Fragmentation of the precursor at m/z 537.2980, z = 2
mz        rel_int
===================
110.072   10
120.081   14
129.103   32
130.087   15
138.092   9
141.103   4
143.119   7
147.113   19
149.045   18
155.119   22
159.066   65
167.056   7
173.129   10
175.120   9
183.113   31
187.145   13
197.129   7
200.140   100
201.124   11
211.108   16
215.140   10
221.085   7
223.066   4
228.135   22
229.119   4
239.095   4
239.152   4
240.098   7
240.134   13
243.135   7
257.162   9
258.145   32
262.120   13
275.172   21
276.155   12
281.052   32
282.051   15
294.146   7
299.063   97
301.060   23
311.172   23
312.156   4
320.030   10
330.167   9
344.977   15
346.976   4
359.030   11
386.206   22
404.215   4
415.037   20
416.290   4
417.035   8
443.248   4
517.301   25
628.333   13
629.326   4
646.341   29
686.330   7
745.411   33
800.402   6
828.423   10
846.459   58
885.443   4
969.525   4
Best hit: NLTVELEQK
Probability: 0.99
Calculated mass: 1072.5764 Da; Matched intensity: 53%; Bond coverage: 7 of 8; From protein: Centromere protein F (CENPF, P49454); Protein positions: 2560-2568; Organism: Homo sapiens; Observed mass: 1072.581 Da
Annotated peaks:
* 129.103 = y1-H2O
* 130.087 = y1-NH3
* 147.113 = y1
* 173.129 = internal TV-CO
* 183.113 = internal TV-H2O
* 187.145 = internal LT-CO
* 197.129 = internal LT-H2O
* 200.140 = a2
* 201.124 = internal TV
* 211.108 = b2-NH3
* 215.140 = internal LT
* 228.135 = b2
* 229.119 = internal VE
* 243.135 = internal EL
* 257.162 = y2-H2O
* 258.145 = y2-NH3
* 275.172 = y2
* 311.172 = b3-H2O
* 312.156 = b3-NH3
* 330.167 = internal TVE
* 386.206 = y3-H2O
* 404.215 = y3
* 443.248 = internal LTVE
* 517.301 = y4
* 628.333 = y5-H2O
* 646.341 = y5
* 745.411 = y6
* 846.459 = y7

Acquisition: The sample is from Homo sapiens. The proteins underwent trypsin digestion. Note that fragmentation was by HCD.